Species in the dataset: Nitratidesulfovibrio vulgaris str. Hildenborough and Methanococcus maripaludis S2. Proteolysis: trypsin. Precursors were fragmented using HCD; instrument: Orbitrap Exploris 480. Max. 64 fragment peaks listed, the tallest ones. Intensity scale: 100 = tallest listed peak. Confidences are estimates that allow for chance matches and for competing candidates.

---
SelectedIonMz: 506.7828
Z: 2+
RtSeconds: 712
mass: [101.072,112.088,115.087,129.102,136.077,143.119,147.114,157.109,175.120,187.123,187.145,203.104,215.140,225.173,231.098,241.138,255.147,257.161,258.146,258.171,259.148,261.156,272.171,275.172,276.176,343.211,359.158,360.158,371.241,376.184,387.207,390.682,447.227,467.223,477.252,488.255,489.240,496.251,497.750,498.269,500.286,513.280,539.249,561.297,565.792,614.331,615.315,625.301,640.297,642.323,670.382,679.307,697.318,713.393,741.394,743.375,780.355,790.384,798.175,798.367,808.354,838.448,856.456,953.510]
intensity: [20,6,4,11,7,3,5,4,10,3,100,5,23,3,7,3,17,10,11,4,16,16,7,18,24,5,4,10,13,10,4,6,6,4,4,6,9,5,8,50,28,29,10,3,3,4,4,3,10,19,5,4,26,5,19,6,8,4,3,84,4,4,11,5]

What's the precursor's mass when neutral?
It is 1011.551 Da, since (m/z − 1.00728) × 2 gives that value.

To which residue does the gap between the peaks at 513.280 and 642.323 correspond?
The separation is 129.043, consistent with glutamate (E) at residue mass 129.043.

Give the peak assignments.
101.072 Imm-Q; 112.088 Imm-R-17; 157.109 y1-18; 175.120 y1; 255.147 y2-17; 272.171 y2; 371.241 y3; 496.251 b4-17; 498.269 prec-17^2+; 500.286 y4; 513.280 b4; 614.331 a5; 615.315 y5; 625.301 b5-17; 642.323 b5; 713.393 a6; 741.394 b6; 743.375 y6; 838.448 b7; 856.456 y7

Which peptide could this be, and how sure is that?
RLQDEVPR (99%)
Likely co-fragmented peptide: TLTGTYDGGK/2 at m/z 506.75, with 147.114 y1; 215.140 b2; 261.156 y3; 376.184 y4; 539.249 y5; 640.297 y6; 697.318 y7; 798.367 y8